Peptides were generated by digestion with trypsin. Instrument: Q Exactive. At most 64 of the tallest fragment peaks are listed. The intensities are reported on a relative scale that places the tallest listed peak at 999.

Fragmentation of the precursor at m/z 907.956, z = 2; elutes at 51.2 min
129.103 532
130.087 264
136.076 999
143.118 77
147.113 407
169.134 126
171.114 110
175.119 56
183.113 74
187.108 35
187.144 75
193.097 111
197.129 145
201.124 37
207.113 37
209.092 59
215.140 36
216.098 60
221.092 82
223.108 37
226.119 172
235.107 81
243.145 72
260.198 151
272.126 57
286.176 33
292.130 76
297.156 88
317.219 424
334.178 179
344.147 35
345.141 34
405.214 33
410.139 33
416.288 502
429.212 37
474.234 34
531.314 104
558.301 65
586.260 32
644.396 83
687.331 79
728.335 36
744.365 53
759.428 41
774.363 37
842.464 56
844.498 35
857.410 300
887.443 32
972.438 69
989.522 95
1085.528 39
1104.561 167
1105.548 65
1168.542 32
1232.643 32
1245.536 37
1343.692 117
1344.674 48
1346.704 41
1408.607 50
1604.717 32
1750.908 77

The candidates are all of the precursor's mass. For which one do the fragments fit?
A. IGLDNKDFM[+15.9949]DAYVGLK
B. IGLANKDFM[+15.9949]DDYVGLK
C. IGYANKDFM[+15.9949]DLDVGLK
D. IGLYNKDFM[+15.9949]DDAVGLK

C, namely IGYANKDFM[+15.9949]DLDVGLK.

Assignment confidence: 99%
Peak assignments:
- 147.113: y1
- 260.198: y2
- 317.219: y3
- 416.288: y4
- 531.314: y5
- 644.396: y6
- 759.428: y7
- 171.114: b2
- 334.178: b3
- 405.214: b4
- 586.260: b10²⁺
- 129.103: y1-H2O
- 130.087: y1-NH3
- 842.464: y8-CH4SO
- 1104.561: y10-CH4SO
- 1346.704: y12-CH4SO
- 744.365: b7-H2O
- 143.118: a2
- 193.097: int GY-CO
- 207.113: int YA-CO
- 221.092: int GY
- 235.107: int YA
- 243.145: int NK
- 272.126: int DVG
- 292.130: int GYA
- 344.147: int DLD
- 410.139: int DFM[+15.9949]
- 429.212: int ANKD
- 136.076: immonium Y
Probable co-eluting peptide: TNEADISVVLSPEDAQK, charge 2, m/z 908.46; its peaks: b2 216.098, b3 345.141, y6 687.331, y7 774.363, y8 887.443